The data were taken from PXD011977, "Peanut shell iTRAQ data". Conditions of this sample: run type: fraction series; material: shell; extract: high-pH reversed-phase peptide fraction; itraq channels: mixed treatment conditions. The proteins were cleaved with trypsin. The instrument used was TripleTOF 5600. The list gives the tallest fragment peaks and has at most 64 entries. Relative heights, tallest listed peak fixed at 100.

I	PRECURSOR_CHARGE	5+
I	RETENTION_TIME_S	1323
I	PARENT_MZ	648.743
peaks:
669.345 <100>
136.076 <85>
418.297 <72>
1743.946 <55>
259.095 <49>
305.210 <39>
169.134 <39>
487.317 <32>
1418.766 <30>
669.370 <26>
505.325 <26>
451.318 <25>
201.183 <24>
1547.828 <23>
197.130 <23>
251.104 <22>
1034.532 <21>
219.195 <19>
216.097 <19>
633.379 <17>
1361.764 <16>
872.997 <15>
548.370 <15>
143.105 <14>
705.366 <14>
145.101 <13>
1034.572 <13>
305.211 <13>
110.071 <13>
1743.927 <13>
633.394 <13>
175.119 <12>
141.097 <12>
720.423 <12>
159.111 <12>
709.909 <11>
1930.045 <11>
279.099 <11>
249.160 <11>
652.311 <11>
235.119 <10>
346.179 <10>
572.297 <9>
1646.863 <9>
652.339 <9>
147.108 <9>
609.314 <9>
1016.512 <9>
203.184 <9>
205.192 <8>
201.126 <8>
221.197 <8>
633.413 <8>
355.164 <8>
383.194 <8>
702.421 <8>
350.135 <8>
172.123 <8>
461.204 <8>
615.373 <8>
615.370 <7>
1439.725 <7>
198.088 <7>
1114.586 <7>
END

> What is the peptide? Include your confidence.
{"[iTRAQ8plex]-LSQSQADYISVPVEGPYK[iTRAQ8plex]PPHYR": "confident, 99%"}

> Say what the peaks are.
669.345 y5, 136.076 imm(Y), 418.297 b1, 1743.946 y12, 169.134 int(VP-CO), 487.317 b2-H2O, 1418.766 y9, 505.325 b2, 1547.828 y10, 197.130 int(VP), 251.104 int(DY-CO), 1034.532 b7, 216.097 int(SQ), 1361.764 y8, 305.211 cleaved tag, 110.071 imm(H), 633.394 b3, 175.119 y1, 720.423 b4, 709.909 y9++, 1930.045 y14, 279.099 int(DY), 652.311 y5-NH3, 235.119 int(PH), 572.297 y4, 1646.863 y11, 1016.512 b7-H2O, 383.194 int(PVEG), 702.421 b4-H2O, 350.135 int(ADY), 615.373 b3-H2O, 198.088 int(SQ-H2O)

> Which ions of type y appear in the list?
y1, y4, y5, y8, y9, y10, y11, y12 and y14.

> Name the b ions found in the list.
b1, b2, b3, b4 and b7.